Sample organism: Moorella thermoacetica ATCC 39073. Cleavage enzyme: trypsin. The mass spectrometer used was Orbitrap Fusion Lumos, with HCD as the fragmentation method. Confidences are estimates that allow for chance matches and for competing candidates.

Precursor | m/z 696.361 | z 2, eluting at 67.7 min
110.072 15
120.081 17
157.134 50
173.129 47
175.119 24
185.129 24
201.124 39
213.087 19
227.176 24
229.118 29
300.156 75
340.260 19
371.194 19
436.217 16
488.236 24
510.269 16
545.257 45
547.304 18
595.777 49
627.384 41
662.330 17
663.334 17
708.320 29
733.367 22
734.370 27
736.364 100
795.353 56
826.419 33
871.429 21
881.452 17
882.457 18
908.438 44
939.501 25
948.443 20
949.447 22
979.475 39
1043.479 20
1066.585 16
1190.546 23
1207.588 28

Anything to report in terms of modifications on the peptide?
No, none.

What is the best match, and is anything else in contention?
AIDLALSYGPDEK (prob. 90%)

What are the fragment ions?
a2 157.134; LS-CO internal 173.129; b2 185.129; LS internal 201.124; PD internal 213.087; b3 300.156; y4 488.236; y5 545.257; y6 708.320; y7 795.353; y8 908.438; y9 979.475; y11 1207.588
Another precursor seems to contribute: VEVYHPGVIAAPDPETFSR (3+), giving y1 175.119; b2 229.118; y4 510.269; y6 736.364; b8 881.452; y8 948.443